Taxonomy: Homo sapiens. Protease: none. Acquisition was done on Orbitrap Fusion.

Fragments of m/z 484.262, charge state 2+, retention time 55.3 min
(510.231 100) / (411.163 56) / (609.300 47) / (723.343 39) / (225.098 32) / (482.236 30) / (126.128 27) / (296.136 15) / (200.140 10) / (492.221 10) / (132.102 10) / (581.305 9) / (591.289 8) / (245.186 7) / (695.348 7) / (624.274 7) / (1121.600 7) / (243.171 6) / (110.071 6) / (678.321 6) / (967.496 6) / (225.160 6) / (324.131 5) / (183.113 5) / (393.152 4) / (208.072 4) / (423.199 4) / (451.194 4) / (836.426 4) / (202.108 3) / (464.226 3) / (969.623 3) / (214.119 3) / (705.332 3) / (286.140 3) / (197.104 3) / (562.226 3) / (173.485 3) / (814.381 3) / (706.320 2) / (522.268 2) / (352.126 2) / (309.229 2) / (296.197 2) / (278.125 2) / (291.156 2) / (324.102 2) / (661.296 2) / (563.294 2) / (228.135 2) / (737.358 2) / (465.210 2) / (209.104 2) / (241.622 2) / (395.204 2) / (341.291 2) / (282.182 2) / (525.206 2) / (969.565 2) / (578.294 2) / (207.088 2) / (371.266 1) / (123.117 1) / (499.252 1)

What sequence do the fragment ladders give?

For the precursor at m/z 484.262 in charge state 2+, the neutral mass is 966.509 Da.

b ladder (N-terminus first), start = proton (1.007):
b2 225.098: +224.091 = a gap that fits H + S (order open)
b3 296.136: +71.038 = A
b4 411.163: +115.027 = D
b5 510.231: +99.068 = V
b6 609.300: +99.069 = V
b7 723.343: +114.043 = N
b8 836.426: +113.083 = L/I
Subtracting water and the last b ion from MH+: 113.08 = L/I

These steps get as far as [224.091]ADVVNLL, leaving the gaps open. Any L could be I.

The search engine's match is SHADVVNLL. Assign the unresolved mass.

224.091: SH, 224.091 by calculation
Whole peptide: calculated 966.513 Da, measured 966.509.

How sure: 99%
Peak annotations: y1 = 132.102 | y2 = 245.186 | b2 = 225.098 | b3 = 296.136 | b4 = 411.163 | b5 = 510.231 | b6 = 609.300 | b7 = 723.343 | b8 = 836.426 | b2-H2O = 207.088 | b3-H2O = 278.125 | b4-H2O = 393.152 | b5-H2O = 492.221 | b6-H2O = 591.289 | b7-H2O = 705.332 | b7-NH3 = 706.320 | a2 = 197.104 | a5 = 482.236 | a6 = 581.305 | a7 = 695.348 | internal NL-CO = 200.140 | internal HA = 209.104 | internal VN = 214.119 | internal NL = 228.135 | internal ADV = 286.140 | internal HAD = 324.131 | internal HADV = 423.199 | H immonium = 110.071